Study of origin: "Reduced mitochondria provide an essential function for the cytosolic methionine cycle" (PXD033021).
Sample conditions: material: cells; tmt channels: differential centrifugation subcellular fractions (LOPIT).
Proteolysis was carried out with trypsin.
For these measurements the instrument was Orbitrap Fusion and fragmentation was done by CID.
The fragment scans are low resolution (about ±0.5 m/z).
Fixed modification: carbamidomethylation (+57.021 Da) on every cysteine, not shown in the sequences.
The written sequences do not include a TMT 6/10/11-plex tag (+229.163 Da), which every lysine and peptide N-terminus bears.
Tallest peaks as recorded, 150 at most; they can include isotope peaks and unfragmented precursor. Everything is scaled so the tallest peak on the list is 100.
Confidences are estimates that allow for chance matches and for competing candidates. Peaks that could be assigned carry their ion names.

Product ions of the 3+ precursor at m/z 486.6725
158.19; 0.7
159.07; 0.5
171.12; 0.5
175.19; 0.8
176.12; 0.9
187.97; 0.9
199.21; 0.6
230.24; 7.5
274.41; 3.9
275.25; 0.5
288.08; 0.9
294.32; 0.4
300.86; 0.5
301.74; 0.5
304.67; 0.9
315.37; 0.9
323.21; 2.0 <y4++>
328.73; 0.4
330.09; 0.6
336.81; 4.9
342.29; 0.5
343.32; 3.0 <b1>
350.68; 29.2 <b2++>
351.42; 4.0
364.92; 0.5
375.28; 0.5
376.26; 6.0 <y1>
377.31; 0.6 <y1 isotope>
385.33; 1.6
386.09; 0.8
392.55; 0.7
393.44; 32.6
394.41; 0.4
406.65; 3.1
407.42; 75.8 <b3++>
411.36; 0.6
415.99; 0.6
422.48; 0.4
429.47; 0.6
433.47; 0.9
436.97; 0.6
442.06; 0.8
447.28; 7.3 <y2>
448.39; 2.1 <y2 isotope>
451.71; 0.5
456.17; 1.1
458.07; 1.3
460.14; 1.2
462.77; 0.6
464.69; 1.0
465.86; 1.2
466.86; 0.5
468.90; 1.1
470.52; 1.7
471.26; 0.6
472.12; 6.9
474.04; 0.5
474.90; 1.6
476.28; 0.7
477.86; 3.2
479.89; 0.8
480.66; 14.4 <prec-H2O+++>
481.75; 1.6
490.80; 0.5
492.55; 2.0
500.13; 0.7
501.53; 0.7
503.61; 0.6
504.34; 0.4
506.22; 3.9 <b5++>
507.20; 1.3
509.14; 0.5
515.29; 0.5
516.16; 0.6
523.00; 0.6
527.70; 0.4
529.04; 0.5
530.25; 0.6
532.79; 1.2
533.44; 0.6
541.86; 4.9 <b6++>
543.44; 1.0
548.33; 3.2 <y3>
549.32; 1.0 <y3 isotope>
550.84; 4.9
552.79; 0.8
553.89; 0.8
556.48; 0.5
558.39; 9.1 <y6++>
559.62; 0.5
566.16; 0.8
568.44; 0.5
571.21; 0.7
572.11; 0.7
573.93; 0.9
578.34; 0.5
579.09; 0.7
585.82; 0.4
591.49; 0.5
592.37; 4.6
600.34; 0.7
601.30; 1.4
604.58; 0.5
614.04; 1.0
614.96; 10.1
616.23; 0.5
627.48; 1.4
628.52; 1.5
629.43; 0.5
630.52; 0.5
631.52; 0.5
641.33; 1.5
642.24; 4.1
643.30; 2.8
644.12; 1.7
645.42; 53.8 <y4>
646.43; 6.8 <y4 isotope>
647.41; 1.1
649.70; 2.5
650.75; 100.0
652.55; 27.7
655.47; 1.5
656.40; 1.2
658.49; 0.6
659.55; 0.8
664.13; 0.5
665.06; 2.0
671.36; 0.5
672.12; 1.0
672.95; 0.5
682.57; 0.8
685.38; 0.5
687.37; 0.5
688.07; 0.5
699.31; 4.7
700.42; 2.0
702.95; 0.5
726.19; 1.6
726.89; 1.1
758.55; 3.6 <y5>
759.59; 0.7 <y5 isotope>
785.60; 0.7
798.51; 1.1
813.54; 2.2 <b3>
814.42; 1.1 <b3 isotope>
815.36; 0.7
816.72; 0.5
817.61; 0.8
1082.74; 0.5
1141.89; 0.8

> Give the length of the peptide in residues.
It contains 7 residues.

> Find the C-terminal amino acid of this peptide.
It is lysine (K).

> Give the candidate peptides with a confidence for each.
  LKIPTAK (prob. 0.99)